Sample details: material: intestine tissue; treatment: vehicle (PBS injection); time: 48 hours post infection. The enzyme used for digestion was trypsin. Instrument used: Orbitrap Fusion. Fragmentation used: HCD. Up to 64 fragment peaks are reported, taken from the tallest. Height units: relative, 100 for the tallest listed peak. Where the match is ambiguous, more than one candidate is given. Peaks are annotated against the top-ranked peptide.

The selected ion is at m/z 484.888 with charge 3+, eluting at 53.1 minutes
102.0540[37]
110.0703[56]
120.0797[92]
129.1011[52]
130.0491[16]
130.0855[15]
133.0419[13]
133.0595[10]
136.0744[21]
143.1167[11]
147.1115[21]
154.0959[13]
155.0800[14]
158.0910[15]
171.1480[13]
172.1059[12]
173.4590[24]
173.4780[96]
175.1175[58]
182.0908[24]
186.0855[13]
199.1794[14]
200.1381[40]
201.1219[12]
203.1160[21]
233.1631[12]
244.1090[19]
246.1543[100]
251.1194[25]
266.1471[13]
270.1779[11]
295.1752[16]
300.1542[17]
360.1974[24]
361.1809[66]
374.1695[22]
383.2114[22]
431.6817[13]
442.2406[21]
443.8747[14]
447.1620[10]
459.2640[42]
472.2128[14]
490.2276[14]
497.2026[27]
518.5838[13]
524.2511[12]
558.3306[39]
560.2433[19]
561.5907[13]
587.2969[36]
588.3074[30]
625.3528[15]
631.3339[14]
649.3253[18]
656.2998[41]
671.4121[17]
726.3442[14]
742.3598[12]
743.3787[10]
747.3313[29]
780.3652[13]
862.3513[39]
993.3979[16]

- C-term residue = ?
  Arginine [R].

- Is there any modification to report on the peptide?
  Yes, list carbamidomethylation on C7.

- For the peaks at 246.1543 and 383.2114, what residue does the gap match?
  Difference 137.0571, in line with histidine (H) (residue mass 137.0589).

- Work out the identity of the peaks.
  175.1175: y1, 246.1543: y2, 383.2114: y3, 587.2969: y5, 747.3313: y6, 374.1695: y6²⁺, 862.3513: y7, 431.6817: y7²⁺, 993.3979: y8, 497.2026: y8²⁺, 158.0910: y1-NH3, 182.0908: b2-H2O, 295.1752: b3-H2O, 442.2406: b4-H2O, 172.1059: a2, 110.0703: Imm-H, 120.0797: Imm-F, 133.0419: Imm-C(cam)

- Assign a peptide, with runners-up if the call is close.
  1) QAIFMDC(cam)GFHAR (0.99)
Another precursor seems to contribute: ADILVVGAGR [z=2] - 300.1542: b3, 360.1974: y4, 459.2640: y5, 558.3306: y6, 671.4121: y7